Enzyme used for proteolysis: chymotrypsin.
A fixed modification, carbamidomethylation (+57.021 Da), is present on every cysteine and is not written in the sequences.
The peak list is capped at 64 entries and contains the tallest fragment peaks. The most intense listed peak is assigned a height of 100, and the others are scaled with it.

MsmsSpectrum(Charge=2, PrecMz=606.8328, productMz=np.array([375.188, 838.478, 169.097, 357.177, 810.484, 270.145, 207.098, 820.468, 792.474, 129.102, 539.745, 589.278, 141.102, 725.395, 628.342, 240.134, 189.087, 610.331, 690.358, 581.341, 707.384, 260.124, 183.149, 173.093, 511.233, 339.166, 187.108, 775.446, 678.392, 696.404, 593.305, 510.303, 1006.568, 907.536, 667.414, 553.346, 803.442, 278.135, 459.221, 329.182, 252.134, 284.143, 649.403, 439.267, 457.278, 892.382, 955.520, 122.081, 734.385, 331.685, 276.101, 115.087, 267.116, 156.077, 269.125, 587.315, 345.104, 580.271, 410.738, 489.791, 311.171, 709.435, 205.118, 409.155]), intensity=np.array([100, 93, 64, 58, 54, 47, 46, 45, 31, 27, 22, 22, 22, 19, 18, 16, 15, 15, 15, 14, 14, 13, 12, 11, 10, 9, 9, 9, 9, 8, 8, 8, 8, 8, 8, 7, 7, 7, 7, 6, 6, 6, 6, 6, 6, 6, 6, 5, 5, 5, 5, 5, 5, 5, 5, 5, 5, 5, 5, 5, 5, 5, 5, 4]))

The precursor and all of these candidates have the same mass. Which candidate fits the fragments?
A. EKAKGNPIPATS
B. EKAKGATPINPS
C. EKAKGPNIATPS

Select A (EKAKGNPIPATS).

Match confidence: very high, 99%
Peak labels: y4 at 375.188, b8 at 838.478, int PA at 169.097, y4-H2O at 357.177, a8 at 810.484, int PAT at 270.145, y2 at 207.098, b8-H2O at 820.468, int PA-CO at 141.102, b7 at 725.395, b6 at 628.342, b2-H2O at 240.134, y2-H2O at 189.087, b6-H2O at 610.331, b7-H2O at 707.384, y3-H2O at 260.124, int AT at 173.093, b10 at 1006.568, y3 at 278.135, b3 at 329.182, int PAT-H2O at 252.134, b4-H2O at 439.267, b4 at 457.278, y10 at 955.520, int GNP at 269.125, b8-H2O(2+) at 410.738, b3-H2O at 311.171